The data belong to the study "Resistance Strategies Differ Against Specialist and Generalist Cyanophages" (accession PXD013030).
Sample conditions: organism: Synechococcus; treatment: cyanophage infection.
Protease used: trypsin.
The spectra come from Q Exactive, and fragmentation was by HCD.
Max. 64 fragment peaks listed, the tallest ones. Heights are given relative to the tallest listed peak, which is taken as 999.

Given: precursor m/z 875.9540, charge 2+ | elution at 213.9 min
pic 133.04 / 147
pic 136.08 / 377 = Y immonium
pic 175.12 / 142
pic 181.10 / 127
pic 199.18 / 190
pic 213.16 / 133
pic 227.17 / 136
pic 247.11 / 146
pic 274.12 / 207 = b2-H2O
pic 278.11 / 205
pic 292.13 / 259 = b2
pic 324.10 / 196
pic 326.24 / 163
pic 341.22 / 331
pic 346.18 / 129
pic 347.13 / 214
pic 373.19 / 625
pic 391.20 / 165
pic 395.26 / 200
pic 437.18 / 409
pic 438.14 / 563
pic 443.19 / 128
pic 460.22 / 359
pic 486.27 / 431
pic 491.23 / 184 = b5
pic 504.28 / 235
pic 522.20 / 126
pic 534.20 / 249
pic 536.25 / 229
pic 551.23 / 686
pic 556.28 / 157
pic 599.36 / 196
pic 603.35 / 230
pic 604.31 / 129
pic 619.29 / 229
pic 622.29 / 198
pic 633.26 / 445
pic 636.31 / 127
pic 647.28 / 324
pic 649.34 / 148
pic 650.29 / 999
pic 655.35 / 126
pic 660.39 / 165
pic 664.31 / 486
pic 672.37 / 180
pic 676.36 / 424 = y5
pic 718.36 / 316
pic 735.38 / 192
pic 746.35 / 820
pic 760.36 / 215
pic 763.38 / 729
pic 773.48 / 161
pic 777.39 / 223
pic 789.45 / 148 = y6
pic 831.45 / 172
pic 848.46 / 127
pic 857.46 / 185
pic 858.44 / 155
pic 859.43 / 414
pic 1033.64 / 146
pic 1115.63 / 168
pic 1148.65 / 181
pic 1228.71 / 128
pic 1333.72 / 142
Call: YQAGASAAEILPD(cam)FLK
Assignment confidence: 0.30
Next best: YQAGASAAEILPDFLK(cam) (prob. 0.05)
Positional isomers that this scan does not fully resolve.